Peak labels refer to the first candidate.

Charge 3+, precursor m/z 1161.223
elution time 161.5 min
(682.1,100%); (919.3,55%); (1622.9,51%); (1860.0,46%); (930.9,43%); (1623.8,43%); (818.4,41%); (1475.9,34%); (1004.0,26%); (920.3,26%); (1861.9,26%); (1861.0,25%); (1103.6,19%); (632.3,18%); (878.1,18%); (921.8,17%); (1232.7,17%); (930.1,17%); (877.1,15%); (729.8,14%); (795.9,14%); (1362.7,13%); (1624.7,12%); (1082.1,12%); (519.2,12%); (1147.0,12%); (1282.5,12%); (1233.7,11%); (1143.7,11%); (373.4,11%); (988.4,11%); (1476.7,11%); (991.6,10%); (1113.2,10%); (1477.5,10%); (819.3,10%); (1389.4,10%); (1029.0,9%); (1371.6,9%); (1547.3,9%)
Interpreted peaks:
- b2, 519.2
- b3, 632.3
- b10^2, 682.1
- y12^2, 795.9
- b5, 818.4
- b5 13C, 819.3
- y6, 877.1
- b6, 919.3
- b6 13C, 920.3
- y15^2, 930.9
- y16^2, 1004.0
- y8, 1103.6
- y9, 1232.7
- y21^2, 1282.5
- b10, 1362.7
- b11, 1475.9
- b12, 1622.9
- b12 13C, 1623.8
- y15, 1860.0
- y15 13C, 1861.0
Hits:
  [TMT6plex]-C[Carbamidomethyl]EIGETPFQALFPGDATWELLNQYC[Carbamidomethyl]HR (0.90)
Modified residues: a TMT 6/10/11-plex tag on the N-terminus, carbamidomethylation on C1 and carbamidomethylation on C25
Theoretical neutral mass: 3480.6434 Da
Cleavages seen: 11 of 26
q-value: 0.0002
Species: Paratrimastix pyriformis

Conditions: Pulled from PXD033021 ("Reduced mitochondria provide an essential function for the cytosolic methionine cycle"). Derived from Paratrimastix pyriformis. Sample conditions: material: cells; tmt channels: differential centrifugation subcellular fractions (LOPIT). The sample was digested using trypsin. These are CID spectra acquired on Orbitrap Fusion. Fragment tolerance: 0.5 m/z.